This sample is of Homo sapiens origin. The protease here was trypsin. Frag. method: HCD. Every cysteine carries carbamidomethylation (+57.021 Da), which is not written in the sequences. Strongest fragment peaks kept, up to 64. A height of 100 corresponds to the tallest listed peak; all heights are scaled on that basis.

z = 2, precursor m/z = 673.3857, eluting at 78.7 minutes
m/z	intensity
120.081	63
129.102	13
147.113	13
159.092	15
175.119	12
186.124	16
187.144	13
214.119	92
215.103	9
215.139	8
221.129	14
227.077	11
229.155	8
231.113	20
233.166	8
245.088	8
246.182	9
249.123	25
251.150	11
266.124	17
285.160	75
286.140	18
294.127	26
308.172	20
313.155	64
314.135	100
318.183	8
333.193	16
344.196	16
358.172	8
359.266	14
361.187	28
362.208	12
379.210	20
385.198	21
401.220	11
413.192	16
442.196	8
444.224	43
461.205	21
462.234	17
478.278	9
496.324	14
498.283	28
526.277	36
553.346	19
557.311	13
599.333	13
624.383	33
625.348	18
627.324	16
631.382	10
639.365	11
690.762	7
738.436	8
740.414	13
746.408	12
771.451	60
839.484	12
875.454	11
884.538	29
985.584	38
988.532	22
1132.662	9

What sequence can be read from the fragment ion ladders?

From precursor m/z 673.3857 and charge 2+, the neutral mass comes to 1344.757 Da.

y series, read from the C-terminus, beginning at water plus a proton (19.018):
y1 147.113: +128.095 = K
y2 246.182: +99.069 = V
y3 359.266: +113.084 = L/I
y4 496.324: +137.058 = H
y5 553.346: +57.022 = G
y6 624.383: +71.037 = A
y7 771.451: +147.068 = F
y8 884.538: +113.087 = L/I
y9 985.584: +101.046 = T
y10 1132.662: +147.078 = F
Step from the last y ion to MH+: 213.10 = a gap that may be N + V (this step gives no order)

b series, N-terminal end first, starting from the mass of a proton (1.007):
b2 214.119: +213.112 = a gap that may be G + R, or N + V (this step gives no order)
b3 361.187: +147.068 = F
b4 462.234: +101.047 = T

Sequence with mass gaps: [213.112 Da]FTLFAGHLVK. Mass does not tell L from I, so L stands for either.

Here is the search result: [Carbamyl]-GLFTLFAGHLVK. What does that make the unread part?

213.112 = [Carbamyl]-GL (calculated 213.111)
Peptide mass: 1344.755 Da (calculated).

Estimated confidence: high
Ions assigned: 214.119 -> b2 | 120.081 -> imm(F) | 771.451 -> y7 | 444.224 -> b4-H2O | 985.584 -> y9 | 624.383 -> y6 | 884.538 -> y8 | 361.187 -> b3 | 308.172 -> internal GHL | 379.210 -> internal AGHL | 553.346 -> y5 | 462.234 -> b4 | 266.124 -> internal AGH | 186.124 -> a2 | 344.196 -> internal LFT-H2O | 413.192 -> internal FAGH | 333.193 -> a3 | 496.324 -> y4 | 359.266 -> y3 | 129.102 -> y1-H2O | 557.311 -> b5-H2O | 147.113 -> y1 | 362.208 -> internal LFT | 1132.662 -> y10 | 246.182 -> y2 | 229.155 -> y2-NH3